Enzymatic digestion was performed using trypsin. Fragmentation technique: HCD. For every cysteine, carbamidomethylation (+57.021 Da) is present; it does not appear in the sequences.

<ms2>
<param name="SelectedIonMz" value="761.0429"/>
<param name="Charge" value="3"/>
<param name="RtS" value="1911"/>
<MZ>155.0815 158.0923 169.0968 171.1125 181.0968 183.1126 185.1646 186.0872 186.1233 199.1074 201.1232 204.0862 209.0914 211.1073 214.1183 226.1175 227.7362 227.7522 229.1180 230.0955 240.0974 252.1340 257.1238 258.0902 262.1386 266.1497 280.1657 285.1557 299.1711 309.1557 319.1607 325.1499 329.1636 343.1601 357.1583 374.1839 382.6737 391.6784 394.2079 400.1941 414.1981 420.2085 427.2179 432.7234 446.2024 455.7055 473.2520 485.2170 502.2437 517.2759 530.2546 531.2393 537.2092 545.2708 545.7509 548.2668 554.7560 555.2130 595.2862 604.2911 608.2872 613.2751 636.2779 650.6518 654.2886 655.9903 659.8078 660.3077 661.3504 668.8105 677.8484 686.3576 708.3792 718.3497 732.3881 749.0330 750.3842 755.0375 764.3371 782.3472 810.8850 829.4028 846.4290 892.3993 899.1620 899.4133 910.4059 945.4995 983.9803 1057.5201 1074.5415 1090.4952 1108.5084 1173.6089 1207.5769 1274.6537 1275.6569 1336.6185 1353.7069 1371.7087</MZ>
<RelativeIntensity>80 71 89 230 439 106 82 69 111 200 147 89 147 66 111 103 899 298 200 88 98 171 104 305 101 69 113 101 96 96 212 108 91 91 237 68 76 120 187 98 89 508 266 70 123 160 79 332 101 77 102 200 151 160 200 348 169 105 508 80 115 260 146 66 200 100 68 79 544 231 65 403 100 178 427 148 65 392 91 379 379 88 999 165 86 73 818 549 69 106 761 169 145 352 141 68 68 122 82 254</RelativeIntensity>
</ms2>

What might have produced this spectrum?
EPAPCVQQPTVEVNALQTGDK
Est. probability: 0.98
Runners-up: none close

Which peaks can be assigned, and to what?
158.09: int. NA-CO
169.10: int. PA
183.11: int. TV-H2O
186.09: int. NA
186.12: int. VN-CO
199.11: a2
201.12: int. TV
209.09: b2-H2O
211.11: int. VE-H2O
214.12: int. VN
226.12: int. QP
229.12: int. VE
230.10: int. PC-CO
257.12: int. QQ
258.09: int. PC
262.14: y2
266.15: int. PAP
285.16: int. VNA
299.17: int. NAL
319.16: y3
325.15: int. EVN-H2O
343.16: int. EVN
357.16: int. PCV
414.20: int. EVNA
420.21: y4
427.22: int. PTVE
473.25: y9 2+
485.22: int. PCVQ
530.25: y5-H2O
531.24: y5-NH3
537.21: b5-H2O
548.27: y5
613.28: int. PCVQQ
636.28: b6-H2O
654.29: b6
661.35: y6
677.85: y13-NH3 2+
686.36: y13 2+
732.39: y7
750.38: y14 2+
755.04: precursor-H2O 3+
764.34: b7-H2O
782.35: b7
829.40: y8-NH3
846.43: y8
892.40: b8-H2O
910.41: b8
945.50: y9
983.98: y18-NH3 2+
1057.52: y10-NH3
1074.54: y10
1090.50: b10-H2O
1108.51: b10
1173.61: y11
1207.58: b11
1274.65: y12
1275.66: y12 isotope
1336.62: b12
1353.71: y13-H2O
1371.71: y13